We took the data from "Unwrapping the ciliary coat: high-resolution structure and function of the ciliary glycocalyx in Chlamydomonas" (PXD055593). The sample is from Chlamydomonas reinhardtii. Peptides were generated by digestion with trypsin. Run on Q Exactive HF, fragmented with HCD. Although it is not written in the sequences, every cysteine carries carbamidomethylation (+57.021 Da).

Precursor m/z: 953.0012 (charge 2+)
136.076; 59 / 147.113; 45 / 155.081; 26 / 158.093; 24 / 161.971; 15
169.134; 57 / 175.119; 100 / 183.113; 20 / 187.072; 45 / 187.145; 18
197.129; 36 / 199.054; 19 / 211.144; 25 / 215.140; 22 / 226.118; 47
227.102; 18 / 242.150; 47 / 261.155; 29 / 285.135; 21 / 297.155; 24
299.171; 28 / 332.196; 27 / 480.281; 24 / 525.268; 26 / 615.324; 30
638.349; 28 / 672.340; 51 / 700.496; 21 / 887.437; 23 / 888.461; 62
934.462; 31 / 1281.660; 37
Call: EGLQPVPGAAEALGPWANK
Certainty: secure, 99%
Other possibilities: none in contention
PTMs: none; Elemental formula: C86H133N23O26; Calculated monoisotopic mass: 1903.9792 Da; Precursor mass error: +4.5 ppm; Matched intensity: 40%; Protein match: Uncharacterized protein (CHLRE_09g395769v5, A0A2K3DEL0); Protein positions: 2954-2972; Organism: Chlamydomonas reinhardtii
Explained peaks: 147.113 = y1; 261.155 = y2; 332.196 = y3; 615.324 = y5; 672.340 = y6; 1281.660 = y13; 187.072 = b2; 525.268 = b5; 226.118 = internal PGA; 242.150 = internal ALG; 297.155 = internal PGAA; 299.171 = internal GLQ